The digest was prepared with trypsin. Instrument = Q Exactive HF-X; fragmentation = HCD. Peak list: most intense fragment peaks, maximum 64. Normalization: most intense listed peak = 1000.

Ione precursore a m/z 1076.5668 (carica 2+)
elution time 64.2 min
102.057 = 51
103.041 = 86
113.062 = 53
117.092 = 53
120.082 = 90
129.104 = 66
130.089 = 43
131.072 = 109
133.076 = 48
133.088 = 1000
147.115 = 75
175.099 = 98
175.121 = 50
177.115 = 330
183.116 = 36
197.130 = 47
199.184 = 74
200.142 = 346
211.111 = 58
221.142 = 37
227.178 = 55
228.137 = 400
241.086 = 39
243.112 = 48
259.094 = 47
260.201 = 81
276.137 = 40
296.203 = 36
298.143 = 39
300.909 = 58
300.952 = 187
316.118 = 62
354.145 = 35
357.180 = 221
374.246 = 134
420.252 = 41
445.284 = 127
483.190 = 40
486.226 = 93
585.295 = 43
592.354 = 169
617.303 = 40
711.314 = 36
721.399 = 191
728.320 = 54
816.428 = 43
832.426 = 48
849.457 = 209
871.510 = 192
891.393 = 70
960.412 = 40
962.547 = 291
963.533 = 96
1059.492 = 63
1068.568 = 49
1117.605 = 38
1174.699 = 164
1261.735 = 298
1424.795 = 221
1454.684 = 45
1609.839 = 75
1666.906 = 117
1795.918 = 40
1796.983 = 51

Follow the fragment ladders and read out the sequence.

Precursor m/z = 1076.5668, charge = 2+, neutral mass = 2151.119 Da.

y ions read from the C-terminal end; the starting point is water plus a proton (19.018):
y1 147.115: +128.097 = K
y2 260.201: +113.086 = L/I
y3 374.246: +114.045 = N
y4 445.284: +71.038 = A
y5 592.354: +147.070 = F
y6 721.399: +129.045 = E
y7 849.457: +128.058 = Q
y8 962.547: +113.090 = L/I
y10 1174.699: +212.152 = a gap consistent with L/I + V
y11 1261.735: +87.036 = S
y12 1424.795: +163.060 = Y
y ion 1666.906: +242.111 = a gap consistent with E + L/I, or N + Q
The gap from the last y ion to the whole peptide (MH+) is 485.22, which corresponds to an unassigned stretch

Beginning at a proton (1.007), read the b ions from the N-terminus:
b2 228.137: +227.130 = a gap consistent with A + R, or L/I + N, or Q + V
b3 357.180: +129.043 = E
b4 486.226: +129.046 = E
b ion 891.393: +405.167 = an unassigned stretch

From these steps alone: <227.130>EE<242.111>YS<212.152>LQEFANLK. Any L could be I.

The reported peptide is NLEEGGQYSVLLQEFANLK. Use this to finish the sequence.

227.130 Da is NL, whose residues add up to 227.127.
242.111 Da is GGQ, whose residues add up to 242.102.
212.152 Da is VL, whose residues add up to 212.152.
Total: 2151.085 Da calculated, 2151.119 Da from the precursor.

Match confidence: 0.99
Marked peaks: b2 at 228.137, a2 at 200.142, y11 at 1261.735, y8 at 962.547, b3 at 357.180, y12 at 1424.795, y7 at 849.457, y6 at 721.399, y5 at 592.354, y10 at 1174.699, y3 at 374.246, y4 at 445.284, y15 at 1666.906, b4 at 486.226, Imm-F at 120.082, y2 at 260.201, y1 at 147.115, LL-CO internal at 199.184, b8 at 891.393, y1-H2O at 129.104, b10-H2O at 1059.492, EEG internal at 316.118, b2-NH3 at 211.111, LL internal at 227.178, Imm-E at 102.057, GGQ internal at 243.112, y7-NH3 at 832.426, EE internal at 259.094, y1-NH3 at 130.089, b9-H2O at 960.412, EE-H2O internal at 241.086, b7-NH3 at 711.314